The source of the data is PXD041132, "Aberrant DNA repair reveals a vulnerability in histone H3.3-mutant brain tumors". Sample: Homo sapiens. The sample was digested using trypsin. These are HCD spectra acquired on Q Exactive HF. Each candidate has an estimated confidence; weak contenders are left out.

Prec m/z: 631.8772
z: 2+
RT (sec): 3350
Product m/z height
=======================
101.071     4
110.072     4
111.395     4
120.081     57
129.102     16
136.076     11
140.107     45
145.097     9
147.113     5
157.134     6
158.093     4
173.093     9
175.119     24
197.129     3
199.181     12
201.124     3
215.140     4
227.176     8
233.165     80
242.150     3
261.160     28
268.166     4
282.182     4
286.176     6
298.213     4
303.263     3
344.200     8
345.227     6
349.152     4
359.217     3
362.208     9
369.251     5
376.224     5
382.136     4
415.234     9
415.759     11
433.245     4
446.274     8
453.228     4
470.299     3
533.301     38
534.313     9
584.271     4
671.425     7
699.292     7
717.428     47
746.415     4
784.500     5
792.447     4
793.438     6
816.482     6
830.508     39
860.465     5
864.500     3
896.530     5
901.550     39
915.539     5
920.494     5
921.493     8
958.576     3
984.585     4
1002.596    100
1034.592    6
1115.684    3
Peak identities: y1 at 175.119, y3 at 345.227, y4 at 446.274, y5 at 533.301, y6 at 717.428, y6²⁺ at 359.217, y7 at 830.508, y7²⁺ at 415.759, y8 at 901.550, y9 at 1002.596, y10 at 1115.684, b2 at 261.160, b3 at 362.208, b4 at 433.245, y1-NH3 at 158.093, y9-H2O at 984.585, b3-H2O at 344.200, b4-H2O at 415.234, a2 at 233.165, internal-TA-CO at 145.097, internal-TA at 173.093, internal-IT-H2O at 197.129, internal-IT at 215.140, internal-ITA-H2O at 268.166, internal-ITA at 286.176, internal-LK[+56.0262] at 298.213, internal-ALK[+56.0262] at 369.251, internal-TALK[+56.0262] at 470.299, imm(F) at 120.081
Putative IDs:
1. FITALK[+56.0262]STGLR, 90%
Formula: C58H99N15O16
Mass error: +0.3 ppm
Backbone bonds with an ion: 9 of 10
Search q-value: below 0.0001
Protein: Glutaminase kidney isoform, mitochondrial (GLS, O94925)
Order not fixed by the main ion series: G9-L10